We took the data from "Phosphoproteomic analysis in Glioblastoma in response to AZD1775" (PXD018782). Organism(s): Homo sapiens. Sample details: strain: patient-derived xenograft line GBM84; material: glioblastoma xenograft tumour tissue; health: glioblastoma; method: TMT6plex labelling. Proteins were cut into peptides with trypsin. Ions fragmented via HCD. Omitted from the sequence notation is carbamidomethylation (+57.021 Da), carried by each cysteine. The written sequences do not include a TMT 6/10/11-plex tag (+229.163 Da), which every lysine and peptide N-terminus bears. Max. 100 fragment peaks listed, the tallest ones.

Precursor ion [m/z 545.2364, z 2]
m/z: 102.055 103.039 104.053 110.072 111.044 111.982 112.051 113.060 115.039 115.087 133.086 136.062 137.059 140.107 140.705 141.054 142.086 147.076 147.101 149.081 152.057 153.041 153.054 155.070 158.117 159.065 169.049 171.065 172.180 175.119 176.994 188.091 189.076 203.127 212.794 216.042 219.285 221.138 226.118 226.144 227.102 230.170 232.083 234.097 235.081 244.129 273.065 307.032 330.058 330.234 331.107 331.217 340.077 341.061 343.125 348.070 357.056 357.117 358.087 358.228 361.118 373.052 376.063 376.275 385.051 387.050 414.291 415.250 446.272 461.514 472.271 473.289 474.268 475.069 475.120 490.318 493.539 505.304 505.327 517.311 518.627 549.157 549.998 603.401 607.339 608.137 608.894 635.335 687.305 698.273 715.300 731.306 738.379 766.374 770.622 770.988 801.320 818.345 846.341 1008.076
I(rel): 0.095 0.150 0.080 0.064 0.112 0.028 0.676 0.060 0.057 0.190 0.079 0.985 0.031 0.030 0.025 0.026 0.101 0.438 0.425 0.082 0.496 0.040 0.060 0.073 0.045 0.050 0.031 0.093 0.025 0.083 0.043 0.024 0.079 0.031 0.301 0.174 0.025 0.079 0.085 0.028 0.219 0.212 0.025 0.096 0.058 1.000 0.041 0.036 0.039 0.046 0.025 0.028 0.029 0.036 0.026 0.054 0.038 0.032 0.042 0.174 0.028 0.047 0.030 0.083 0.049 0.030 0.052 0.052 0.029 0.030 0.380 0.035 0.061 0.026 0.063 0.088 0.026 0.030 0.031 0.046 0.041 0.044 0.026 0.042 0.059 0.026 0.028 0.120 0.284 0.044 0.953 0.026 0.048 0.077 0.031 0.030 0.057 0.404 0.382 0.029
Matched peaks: 244.129 y2+; 715.300 b4+; 147.076 y1+; 818.345 a5+; 846.341 b5+; 472.271 b3+; 687.305 a4+; 227.102 y2-NH3+; 230.170 whole tag; 358.228 b1+; 216.042 Y(ph) immonium; 226.118 y2-H2O+; 104.053 M immonium; 415.250 b2+; 330.234 a1+; 698.273 b4-NH3+
Assignment: QGGY(ph)MPQ
Chance of being right: 0.99
Runners-up: nothing close
Modifications: phosphorylation on Y4
Molecular formula: C41[13C]4H70N10[15N]O16PS
Monoisotopic mass: 1088.4565 Da
Precursor error: +1.6 ppm
Neutral mass: 1088.458 Da